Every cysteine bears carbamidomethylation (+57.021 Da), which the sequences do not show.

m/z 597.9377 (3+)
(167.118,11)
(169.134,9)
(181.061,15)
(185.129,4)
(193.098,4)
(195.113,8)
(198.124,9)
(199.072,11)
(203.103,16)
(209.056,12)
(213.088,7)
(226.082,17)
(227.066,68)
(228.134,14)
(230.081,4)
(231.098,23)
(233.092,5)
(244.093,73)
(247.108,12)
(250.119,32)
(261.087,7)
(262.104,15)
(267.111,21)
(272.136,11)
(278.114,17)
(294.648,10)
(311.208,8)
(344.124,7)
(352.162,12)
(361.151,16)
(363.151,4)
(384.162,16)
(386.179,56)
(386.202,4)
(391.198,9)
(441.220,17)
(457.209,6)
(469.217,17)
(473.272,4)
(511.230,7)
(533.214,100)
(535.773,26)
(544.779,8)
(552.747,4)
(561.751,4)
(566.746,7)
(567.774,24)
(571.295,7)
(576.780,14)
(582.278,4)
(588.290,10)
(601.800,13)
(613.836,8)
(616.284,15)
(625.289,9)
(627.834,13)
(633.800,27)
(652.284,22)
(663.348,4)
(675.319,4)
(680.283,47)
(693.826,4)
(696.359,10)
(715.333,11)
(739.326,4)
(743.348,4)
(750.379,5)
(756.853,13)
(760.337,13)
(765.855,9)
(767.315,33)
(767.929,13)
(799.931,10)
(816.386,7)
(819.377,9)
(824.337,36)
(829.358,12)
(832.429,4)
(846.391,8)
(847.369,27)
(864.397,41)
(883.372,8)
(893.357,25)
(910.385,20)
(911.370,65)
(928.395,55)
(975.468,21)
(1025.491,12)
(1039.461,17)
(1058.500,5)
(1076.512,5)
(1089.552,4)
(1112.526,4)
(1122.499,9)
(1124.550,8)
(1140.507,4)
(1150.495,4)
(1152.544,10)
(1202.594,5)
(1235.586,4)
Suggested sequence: RDNM(ox)FSGSKINYTEN, 99%
Modifications: oxidation on M4; Formula: C74H114N22O28S; Monoisotopic mass: 1790.7894 Da; Precursor error: +1.1 ppm; Backbone bonds with an ion: 12 of 14; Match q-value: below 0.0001; Source protein: Glucose-6-phosphate isomerase (Gpi, P06745); Residues: 81-95; Order not shown by the fragments: R1-D2, E14-N15
Peak assignments: 203.103 is internal TE-CO, 213.088 is internal TE-H2O, 228.134 is internal IN, 231.098 is internal TE, 244.093 is y2-H2O, 250.119 is internal NY-CO, 262.104 is y2, 267.111 is b4 2+, 272.136 is b2, 278.114 is internal NY, 363.151 is y3, 384.162 is b6 2+, 386.179 is b3, 391.198 is internal INY, 441.220 is y7 2+, 469.217 is b4-CH4SO, 511.230 is b9-H2O 2+, 533.214 is b4, 567.774 is b10-H2O 2+, 576.780 is b10 2+, 616.284 is b5-CH4SO, 625.289 is b11-NH3 2+, 633.800 is b11 2+, 652.284 is a5, 680.283 is b5, 715.333 is b12 2+, 756.853 is b13-H2O 2+, 760.337 is b7-CH4SO, 765.855 is b13 2+, 767.315 is b6, 824.337 is b7, 847.369 is b8-CH4SO, 883.372 is a8, 893.357 is b8-H2O, 911.370 is b8, 975.468 is b9-CH4SO, 1025.491 is y9, 1039.461 is b9, 1112.526 is y10, 1124.550 is a10, 1152.544 is b10, 1202.594 is b11-CH4SO

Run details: Keep in mind that nobody digested this sample with a protease before measuring it. Instrument | Q Exactive.